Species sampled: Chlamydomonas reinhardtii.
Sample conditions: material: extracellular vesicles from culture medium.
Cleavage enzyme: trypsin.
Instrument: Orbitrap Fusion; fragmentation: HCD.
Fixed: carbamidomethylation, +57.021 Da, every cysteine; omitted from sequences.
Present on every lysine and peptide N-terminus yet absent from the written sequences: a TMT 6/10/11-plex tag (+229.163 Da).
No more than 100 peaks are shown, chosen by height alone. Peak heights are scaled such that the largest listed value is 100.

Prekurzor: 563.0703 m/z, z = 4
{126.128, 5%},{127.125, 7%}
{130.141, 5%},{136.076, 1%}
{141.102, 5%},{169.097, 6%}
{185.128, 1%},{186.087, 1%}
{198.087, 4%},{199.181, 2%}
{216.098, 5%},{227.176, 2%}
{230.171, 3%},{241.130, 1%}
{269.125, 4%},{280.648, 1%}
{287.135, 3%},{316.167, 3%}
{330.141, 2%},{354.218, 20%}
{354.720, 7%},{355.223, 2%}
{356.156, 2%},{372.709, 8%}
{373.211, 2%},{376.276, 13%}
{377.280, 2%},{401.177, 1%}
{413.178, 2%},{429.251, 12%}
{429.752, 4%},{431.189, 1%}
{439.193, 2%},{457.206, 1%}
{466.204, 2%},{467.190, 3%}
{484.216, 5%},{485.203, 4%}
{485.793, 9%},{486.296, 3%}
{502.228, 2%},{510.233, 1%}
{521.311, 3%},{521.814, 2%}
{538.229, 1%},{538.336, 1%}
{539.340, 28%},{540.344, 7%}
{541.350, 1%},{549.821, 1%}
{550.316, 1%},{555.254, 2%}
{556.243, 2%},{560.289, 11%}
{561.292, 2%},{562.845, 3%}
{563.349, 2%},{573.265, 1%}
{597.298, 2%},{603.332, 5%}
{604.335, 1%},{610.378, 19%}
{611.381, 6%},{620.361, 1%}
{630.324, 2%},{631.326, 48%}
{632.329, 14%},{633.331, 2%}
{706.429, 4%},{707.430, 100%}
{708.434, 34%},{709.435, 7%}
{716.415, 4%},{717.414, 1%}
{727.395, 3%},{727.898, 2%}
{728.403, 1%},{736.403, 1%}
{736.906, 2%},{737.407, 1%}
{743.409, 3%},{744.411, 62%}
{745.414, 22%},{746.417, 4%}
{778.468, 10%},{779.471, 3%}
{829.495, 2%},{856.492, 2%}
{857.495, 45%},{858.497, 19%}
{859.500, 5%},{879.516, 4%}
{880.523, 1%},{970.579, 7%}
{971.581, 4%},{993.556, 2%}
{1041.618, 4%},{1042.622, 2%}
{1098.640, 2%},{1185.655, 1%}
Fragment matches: 376.276 -> y1 +K; 539.340 -> y2 +Y; 610.378 -> y3 +A; 707.430 -> y4 +P; 354.218 -> y4++; 778.468 -> y5 +A; 879.516 -> y6 +T; 993.556 -> y7 +N; 560.289 -> b3 +DTN; 631.326 -> b4 +A; 744.411 -> b5 +L; 857.495 -> b6 +L; 970.579 -> b7 +L; 1041.618 -> b8 +A; 1098.640 -> b9 +G; 603.332 -> a4; 716.415 -> a5; 829.495 -> a6; 141.102 -> internal-AP-CO; 169.097 -> internal-AP; 185.128 -> internal-AL; 186.087 -> internal-NA; 198.087 -> internal-TN-H2O; 199.181 -> internal-LL-CO; 216.098 -> internal-TN; 227.176 -> internal-LL; 269.125 -> internal-TNA-H2O; 287.135 -> internal-TNA; 330.141 -> internal-GSAN; 136.076 -> Imm-Y; 230.171 -> cleaved tag; 126.128 -> reporter ion; 127.125 -> reporter ion; 130.141 -> reporter ion; 354.720 -> y4++ iso1; 355.223 -> y4++ iso2; 377.280 -> y1 iso1; 540.344 -> y2 iso1; 541.350 -> y2 iso2; 561.292 -> b3 iso1; 604.335 -> a4 iso1; 611.381 -> y3 iso1; 632.329 -> b4 iso1; 633.331 -> b4 iso2; 708.434 -> y4 iso1; 709.435 -> y4 iso2; 717.414 -> a5 iso1; 745.414 -> b5 iso1; 746.417 -> b5 iso2; 779.471 -> y5 iso1; 858.497 -> b6 iso1; 859.500 -> b6 iso2; 880.523 -> y6 iso1; 971.581 -> b7 iso1; 1042.622 -> b8 iso1
ID: DTNALLLAGSANTAPAYK
Chance of being right: 99%
Chemical formula: C94[13C]8H167N23[15N]2O31
Monoisotopic mass: 2248.2469 Da
Precursor mass error: +2.3 ppm
Bonds covered: 14 of 17
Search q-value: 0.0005
Observed mass: 2248.252 Da